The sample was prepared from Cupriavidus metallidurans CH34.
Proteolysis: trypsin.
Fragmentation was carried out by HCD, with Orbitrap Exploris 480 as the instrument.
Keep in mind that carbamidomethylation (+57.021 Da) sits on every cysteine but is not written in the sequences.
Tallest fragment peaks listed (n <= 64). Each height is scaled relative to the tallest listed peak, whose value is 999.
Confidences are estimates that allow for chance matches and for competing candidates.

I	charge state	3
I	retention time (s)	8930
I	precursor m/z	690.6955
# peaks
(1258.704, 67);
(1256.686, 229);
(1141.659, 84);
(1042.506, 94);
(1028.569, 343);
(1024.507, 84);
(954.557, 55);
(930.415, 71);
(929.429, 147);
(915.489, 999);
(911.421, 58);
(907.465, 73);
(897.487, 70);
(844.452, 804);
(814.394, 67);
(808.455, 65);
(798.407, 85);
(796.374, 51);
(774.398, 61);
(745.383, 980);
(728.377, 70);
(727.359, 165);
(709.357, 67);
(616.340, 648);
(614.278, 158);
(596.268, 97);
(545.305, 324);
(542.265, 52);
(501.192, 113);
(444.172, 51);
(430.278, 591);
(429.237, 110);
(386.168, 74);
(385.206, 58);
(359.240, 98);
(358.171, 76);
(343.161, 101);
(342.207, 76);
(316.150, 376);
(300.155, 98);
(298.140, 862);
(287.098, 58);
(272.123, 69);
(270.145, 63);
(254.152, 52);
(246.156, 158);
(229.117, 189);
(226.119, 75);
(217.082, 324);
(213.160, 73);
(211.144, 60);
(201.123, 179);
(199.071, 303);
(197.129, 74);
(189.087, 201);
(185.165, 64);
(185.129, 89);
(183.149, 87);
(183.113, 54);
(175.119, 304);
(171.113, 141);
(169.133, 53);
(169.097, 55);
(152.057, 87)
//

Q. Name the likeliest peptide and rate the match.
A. DTVLGGDGVDLLAVEADALAR
P(correct): 0.99

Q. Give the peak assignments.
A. 171.113 -> internal LG, 175.119 -> y1, 183.113 -> internal TV-H2O, 185.129 -> internal LA, 185.165 -> internal VL-CO, 189.087 -> a2, 199.071 -> b2-H2O, 201.123 -> internal TV, 213.160 -> internal VL, 217.082 -> b2, 229.117 -> internal DL, 246.156 -> y2, 272.123 -> internal DGV, 287.098 -> internal GGDG, 298.140 -> b3-H2O, 300.155 -> internal AVE, 316.150 -> b3, 343.161 -> internal LGGD, 359.240 -> y3, 385.206 -> internal GVDL, 429.237 -> b4, 430.278 -> y4, 545.305 -> y5, 616.340 -> y6, 745.383 -> y7, 814.394 -> b9, 844.452 -> y8, 897.487 -> y9-H2O, 915.489 -> y9, 929.429 -> b10, 1028.569 -> y10, 1042.506 -> b11, 1141.659 -> y11, 1256.686 -> y12